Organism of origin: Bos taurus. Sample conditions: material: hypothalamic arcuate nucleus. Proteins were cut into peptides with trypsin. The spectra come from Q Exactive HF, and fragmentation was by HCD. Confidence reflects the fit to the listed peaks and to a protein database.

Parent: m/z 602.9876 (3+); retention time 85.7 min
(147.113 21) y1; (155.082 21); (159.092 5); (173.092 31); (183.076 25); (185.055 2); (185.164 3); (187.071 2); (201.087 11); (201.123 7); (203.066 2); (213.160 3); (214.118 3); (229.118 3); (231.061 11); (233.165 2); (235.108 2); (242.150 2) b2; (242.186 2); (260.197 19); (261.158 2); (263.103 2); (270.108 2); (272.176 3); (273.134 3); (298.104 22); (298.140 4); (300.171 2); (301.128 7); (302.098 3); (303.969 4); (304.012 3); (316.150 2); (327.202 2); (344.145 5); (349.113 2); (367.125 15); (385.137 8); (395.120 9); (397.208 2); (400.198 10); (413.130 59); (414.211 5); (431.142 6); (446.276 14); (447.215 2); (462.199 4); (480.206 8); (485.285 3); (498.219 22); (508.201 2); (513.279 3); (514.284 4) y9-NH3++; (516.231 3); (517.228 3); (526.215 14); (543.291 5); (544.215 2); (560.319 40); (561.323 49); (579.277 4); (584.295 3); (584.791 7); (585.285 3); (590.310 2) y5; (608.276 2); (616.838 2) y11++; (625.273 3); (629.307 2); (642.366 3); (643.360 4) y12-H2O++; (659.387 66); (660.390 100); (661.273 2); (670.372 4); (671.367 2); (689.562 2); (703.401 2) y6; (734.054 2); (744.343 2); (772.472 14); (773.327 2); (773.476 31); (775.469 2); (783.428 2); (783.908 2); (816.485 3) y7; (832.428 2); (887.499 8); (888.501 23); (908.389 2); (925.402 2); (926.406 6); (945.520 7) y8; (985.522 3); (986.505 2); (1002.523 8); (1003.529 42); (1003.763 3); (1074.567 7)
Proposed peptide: LQDFASTVELLEEGKK (highly likely, 90%)
Modified residues: none; Theoretical neutral mass: 1805.9411 Da; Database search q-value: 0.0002; Residues whose order the peaks leave open: L1-Q2, D3-A5, S6-V8, E12-K15
Probably co-isolated: EADDIVNWLK [z=2] - 201.087 -> b2, 260.197 -> y2, 431.142 -> b4, 446.276 -> y3, 560.319 -> y4, 659.387 -> y5, 772.472 -> y6, 887.499 -> y7, 1002.523 -> y8